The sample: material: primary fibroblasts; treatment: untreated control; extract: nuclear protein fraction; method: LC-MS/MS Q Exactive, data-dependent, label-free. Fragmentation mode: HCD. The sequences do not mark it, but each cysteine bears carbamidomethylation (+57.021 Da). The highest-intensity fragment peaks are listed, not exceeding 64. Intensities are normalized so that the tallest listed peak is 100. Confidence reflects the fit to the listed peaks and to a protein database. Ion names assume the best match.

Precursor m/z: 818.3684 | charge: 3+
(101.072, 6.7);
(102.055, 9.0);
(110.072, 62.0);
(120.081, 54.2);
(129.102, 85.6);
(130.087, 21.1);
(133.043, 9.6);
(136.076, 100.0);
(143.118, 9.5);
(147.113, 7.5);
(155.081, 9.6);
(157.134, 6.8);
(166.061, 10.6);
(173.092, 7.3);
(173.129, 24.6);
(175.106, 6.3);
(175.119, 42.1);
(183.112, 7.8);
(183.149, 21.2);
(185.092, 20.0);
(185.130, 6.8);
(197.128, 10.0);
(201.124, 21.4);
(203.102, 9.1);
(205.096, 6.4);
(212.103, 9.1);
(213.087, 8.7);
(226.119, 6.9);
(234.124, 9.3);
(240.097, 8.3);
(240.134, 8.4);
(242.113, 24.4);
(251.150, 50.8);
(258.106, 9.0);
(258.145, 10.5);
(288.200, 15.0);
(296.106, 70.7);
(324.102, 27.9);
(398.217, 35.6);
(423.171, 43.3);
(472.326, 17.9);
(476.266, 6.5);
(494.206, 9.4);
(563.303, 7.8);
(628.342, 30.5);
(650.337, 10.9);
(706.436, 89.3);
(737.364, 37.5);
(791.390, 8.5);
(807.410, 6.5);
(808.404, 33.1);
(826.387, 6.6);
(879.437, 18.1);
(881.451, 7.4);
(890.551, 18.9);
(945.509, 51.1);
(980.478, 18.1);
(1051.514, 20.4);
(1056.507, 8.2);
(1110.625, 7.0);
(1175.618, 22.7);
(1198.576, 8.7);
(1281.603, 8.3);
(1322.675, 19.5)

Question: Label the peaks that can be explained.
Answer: y_1 +K at 147.113, y_4 +SLE at 476.266, y_5 +S at 563.303, y_6 +S at 650.337, y_7 +S at 737.364, y_8 +A at 808.404, y_9 +A at 879.437, y_10 +T at 980.478, y_11 +A at 1051.514, y_12 +M[Oxidation] at 1198.576, b_2 +CY at 324.102, b_3 +V at 423.171, b_4 +A at 494.206, y_1-H2O at 129.102, y_1-NH3 at 130.087, y_2-H2O at 258.145, y_8-NH3 at 791.390, y_20-H2O²⁺ at 1056.507, a_1 at 133.043, a_2 at 296.106, immonium Q at 101.072, immonium E at 102.055, immonium F at 120.081, immonium Y at 136.076

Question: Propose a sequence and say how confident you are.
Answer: CYVALDFEQEM[Oxidation]ATAASSSSLEK
How sure: firm

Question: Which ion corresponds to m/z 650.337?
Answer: For m/z 650.337, the assignment is y_6: the last 6 residues (SSSLEK), charge 1+.

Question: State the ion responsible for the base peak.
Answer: mz=136.076; ion=immonium Y; description=the immonium ion of tyrosine

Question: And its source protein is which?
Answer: Actin, cytoplasmic 2 (ACTG1, P63261), residues 217 to 238 (other genes whose proteins hold it: 2).